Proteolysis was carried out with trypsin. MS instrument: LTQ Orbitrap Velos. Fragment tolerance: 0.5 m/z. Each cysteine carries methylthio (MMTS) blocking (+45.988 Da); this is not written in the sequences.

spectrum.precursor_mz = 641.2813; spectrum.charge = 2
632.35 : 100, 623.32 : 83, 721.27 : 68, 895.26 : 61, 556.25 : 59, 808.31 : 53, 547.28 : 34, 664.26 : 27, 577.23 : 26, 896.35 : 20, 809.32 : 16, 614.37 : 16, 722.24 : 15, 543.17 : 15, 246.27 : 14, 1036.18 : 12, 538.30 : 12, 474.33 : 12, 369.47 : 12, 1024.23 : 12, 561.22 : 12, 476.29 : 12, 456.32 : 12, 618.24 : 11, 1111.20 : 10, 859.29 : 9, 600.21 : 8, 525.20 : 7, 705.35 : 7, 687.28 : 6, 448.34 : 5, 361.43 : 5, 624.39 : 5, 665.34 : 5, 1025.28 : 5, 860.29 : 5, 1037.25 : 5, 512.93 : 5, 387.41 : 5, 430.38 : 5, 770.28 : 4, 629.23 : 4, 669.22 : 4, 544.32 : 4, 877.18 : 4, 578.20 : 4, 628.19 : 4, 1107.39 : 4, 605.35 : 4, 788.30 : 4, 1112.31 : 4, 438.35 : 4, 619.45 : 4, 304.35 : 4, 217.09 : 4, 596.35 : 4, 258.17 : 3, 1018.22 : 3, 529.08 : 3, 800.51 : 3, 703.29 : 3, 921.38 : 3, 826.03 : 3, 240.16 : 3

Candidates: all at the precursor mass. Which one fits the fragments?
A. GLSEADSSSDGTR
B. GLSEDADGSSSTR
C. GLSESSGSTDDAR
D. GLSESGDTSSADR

Answer: C

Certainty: high
Labelled peaks:
mz,ion
240.16,b3-H2O
246.27,y2
258.17,b3
448.34,y9(2+)
456.32,b5-H2O
474.33,b5
476.29,y4
512.93,y10(2+)
543.17,b6-H2O
544.32,b6-H2O iso1
547.28,y11-H2O(2+)
556.25,y11(2+)
561.22,b6
577.23,y5
578.20,y5 iso1
600.21,b7-H2O
618.24,b7
632.35,precursor-H2O(2+)
664.26,y6
665.34,y6 iso1
687.28,b8-H2O
703.29,y7-H2O
705.35,b8
721.27,y7
722.24,y7 iso1
788.30,b9-H2O
808.31,y8
809.32,y8 iso1
895.26,y9
896.35,y9 iso1
921.38,b10
1024.23,y10
1025.28,y10 iso1
1036.18,b11
1037.25,b11 iso1
1107.39,b12
1111.20,y11
1112.31,y11 iso1